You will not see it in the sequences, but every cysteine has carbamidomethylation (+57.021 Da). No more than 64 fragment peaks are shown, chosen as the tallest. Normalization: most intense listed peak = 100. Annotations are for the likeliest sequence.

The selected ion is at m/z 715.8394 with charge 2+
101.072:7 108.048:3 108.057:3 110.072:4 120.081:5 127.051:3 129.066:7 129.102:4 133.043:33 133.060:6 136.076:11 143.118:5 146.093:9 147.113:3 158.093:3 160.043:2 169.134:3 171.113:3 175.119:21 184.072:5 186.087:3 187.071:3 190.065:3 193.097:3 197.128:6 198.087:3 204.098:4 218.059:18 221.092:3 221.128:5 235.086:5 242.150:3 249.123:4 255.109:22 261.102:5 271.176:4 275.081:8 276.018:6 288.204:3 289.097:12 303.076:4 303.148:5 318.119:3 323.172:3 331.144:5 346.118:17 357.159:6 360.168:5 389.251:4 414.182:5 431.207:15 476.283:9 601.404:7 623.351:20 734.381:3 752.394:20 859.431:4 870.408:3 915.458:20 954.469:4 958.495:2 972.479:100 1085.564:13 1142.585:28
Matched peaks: 175.119 is y1 +R; 288.204 is y2 +L; 389.251 is y3 +T; 476.283 is y4 +S; 623.351 is y5 +F; 752.394 is y6 +E; 915.458 is y7 +Y; 972.479 is y8 +G; 1085.564 is y9 +I; 1142.585 is y10 +G; 129.066 is b2 +AG; 289.097 is b3 +C; 346.118 is b4 +G; 158.093 is y1-NH3; 271.176 is y2-NH3; 734.381 is y6-H2O; 954.469 is y8-H2O; 101.072 is a2; 261.102 is a3; 143.118 is internal GI-CO; 171.113 is internal GI; 190.065 is internal GC-CO; 193.097 is internal GY-CO; 218.059 is internal GC; 221.092 is internal GY; 275.081 is internal GCG; 331.144 is internal CGI; 120.081 is imm(F); 133.043 is imm(C(cam)); 136.076 is imm(Y)
Suggested sequence: AGCGIGYEFSTLR, secure, 99%
Chemical formula: C62H95N17O20S
Calculated mass: 1429.6660 Da
Precursor error: -1.2 ppm
Explained intensity: 70%
Neutral mass: 1429.664 Da
Residues whose order the peaks leave open: A1-G2

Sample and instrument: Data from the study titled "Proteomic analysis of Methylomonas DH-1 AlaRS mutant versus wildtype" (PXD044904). Taxon: Methylomonas sp. Sample details: strain: DH-1; material: cells; medium: nitrate mineral salts medium with 20% methane. Enzyme used for proteolysis: trypsin. Measured on Q Exactive Plus (HCD).